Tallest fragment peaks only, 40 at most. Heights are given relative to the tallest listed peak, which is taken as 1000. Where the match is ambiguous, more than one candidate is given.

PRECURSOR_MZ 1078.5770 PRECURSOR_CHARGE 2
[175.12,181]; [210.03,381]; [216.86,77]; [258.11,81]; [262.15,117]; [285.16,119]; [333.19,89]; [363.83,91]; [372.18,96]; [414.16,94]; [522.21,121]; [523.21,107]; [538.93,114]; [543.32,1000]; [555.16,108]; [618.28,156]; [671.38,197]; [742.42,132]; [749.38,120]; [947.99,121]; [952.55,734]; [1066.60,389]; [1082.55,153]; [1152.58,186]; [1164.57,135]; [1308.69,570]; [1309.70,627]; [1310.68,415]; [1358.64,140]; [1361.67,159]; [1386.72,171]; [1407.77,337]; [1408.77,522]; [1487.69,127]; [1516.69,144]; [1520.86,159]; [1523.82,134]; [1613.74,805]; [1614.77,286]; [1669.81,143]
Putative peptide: TYQ(+0.98)ELLVNQNPIAQPLASR [90%] or TYQELLVNQNPIAQPLASR picked at isotope +1 [5%]
Either deamidation, or the instrument picked a heavier isotope.
Modified residues: deamidation on Q3; Mass error: +5.6 ppm; Protein: H/ACA ribonucleoprotein complex subunit 2 (NHP2, Q9NX24); Protein positions: 23-41; Neutral mass: 2155.139 Da; Residues whose order the peaks leave open: T1-E4, N8-Q9, P11-I12, P15-L16
Peak labels, assuming the first: {"543.32": "y5", "952.55": "y9", "1309.70": "y12+i", "1308.69": "y12", "1408.77": "y13+i", "1066.60": "y10", "1407.77": "y13", "671.38": "y6", "175.12": "y1", "1520.86": "y14", "742.42": "y7", "749.38": "b6", "262.15": "y2", "523.21": "b4", "333.19": "y3"}

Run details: The sample was taken from Homo sapiens. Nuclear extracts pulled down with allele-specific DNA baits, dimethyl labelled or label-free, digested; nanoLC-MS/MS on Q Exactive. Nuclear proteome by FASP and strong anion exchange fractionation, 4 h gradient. Recorded for this sample: strain: LoVo. Proteolysis: trypsin. Fragmentation was done with HCD.